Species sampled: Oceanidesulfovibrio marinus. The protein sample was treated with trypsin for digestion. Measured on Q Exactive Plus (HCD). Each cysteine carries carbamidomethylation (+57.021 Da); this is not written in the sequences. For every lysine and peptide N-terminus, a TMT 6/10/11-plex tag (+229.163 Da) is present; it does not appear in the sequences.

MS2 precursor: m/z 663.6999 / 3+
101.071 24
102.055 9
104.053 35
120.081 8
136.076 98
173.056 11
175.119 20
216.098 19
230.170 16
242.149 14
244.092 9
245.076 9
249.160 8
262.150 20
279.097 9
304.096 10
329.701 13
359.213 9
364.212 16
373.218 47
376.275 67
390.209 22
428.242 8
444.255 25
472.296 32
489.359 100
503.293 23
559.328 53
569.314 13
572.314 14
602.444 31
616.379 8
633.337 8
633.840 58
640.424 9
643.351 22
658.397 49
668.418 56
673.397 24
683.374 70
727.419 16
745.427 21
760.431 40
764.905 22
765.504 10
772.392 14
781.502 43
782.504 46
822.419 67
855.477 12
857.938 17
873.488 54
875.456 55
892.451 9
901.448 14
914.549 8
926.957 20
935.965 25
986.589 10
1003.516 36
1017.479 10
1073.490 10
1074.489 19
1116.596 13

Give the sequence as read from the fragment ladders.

The 3+ precursor at m/z 663.6999 corresponds to a neutral mass of 1988.078 Da.

The y ladder begins at 19.018 (water plus a proton) and is read from the C-terminus:
y1 175.119: +156.101 = R
y2 262.150: +87.031 = S
y3 390.209: +128.059 = Q
y4 503.293: +113.084 = L/I
y5 616.379: +113.086 = L/I
y6 673.397: +57.018 = G
y7 760.431: +87.034 = S
y8 875.456: +115.025 = D
y9 1003.516: +128.060 = Q
y10 1116.596: +113.080 = L/I
Beyond the last y ion, up to the whole peptide (MH+): 872.49 = residues not identified by this step

b series, N-terminal end first, starting from the mass of a proton (1.007):
b 559.328: +558.321 = residues not identified by this step
b 658.397: +99.069 = V
b 745.427: +87.030 = S
b 873.488: +128.061 = Q

Sequence with mass gaps: [558.321 Da]VSQLQDSGLLQSR. Leu and Ile weigh the same, so both are written L.

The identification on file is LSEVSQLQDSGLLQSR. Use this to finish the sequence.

558.321: [+229.1629]-LSE, 558.322 by calculation
Its calculated mass is 1988.074 Da, and the precursor gives 1988.078.

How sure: 99%
Peak identities: 175.119 is y1; 262.150 is y2; 390.209 is y3; 503.293 is y4; 616.379 is y5; 673.397 is y6; 760.431 is y7; 875.456 is y8; 1003.516 is y9; 1116.596 is y10; 559.328 is b3; 658.397 is b4; 745.427 is b5; 873.488 is b6; 727.419 is b5-H2O; 855.477 is b6-H2O; 101.071 is Q immonium; 102.055 is E immonium; 230.170 is whole tag
Probably co-isolated: ELPVLMGDEEAQAPTR (3+, m/z 662.35): 373.218 is y3; 444.255 is y4; 472.296 is b2; 572.314 is y5; 643.351 is y6; 668.418 is b4; 772.392 is y7; 781.502 is b5; 1073.490 is y10